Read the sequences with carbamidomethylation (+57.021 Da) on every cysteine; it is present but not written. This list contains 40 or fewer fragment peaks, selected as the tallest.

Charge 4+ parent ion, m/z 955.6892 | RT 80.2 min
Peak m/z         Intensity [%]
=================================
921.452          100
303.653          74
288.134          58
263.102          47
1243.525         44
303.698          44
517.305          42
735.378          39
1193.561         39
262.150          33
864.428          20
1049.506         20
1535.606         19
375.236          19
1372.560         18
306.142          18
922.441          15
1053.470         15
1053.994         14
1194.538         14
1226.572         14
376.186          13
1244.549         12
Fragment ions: y9 (921.452), b3-H2O (288.134), y5 (517.305), y7 (735.378), y12 (1193.561), y2 (262.150), y8 (864.428), y10 (1049.506), y3 (375.236), b3 (306.142)
Putative peptide: GTFIEPNEIKEYHASEIM[+15.9949]IM[+15.9949]CTGSQGESMAALSR (strong, 90%)
Molecular formula: C160H255N43O57S4; Calculated mass: 3818.7260 Da; Mass error: +0.4 ppm; Matched intensity: 53%; Cleavages seen: 9 of 33; Species: Streptococcus mutans

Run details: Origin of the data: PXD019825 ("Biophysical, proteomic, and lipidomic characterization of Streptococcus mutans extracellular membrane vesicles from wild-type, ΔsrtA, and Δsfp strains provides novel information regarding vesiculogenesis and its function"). Material from Streptococcus mutans serotype C was analysed. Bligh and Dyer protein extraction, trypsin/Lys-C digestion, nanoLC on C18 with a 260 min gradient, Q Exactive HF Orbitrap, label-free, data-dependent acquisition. Sample conditions: material: cytoplasmic membrane; medium: Terleckyj defined medium; genotype: wild type. Protein digestion was performed with trypsin. MS/MS acquired on Q Exactive HF.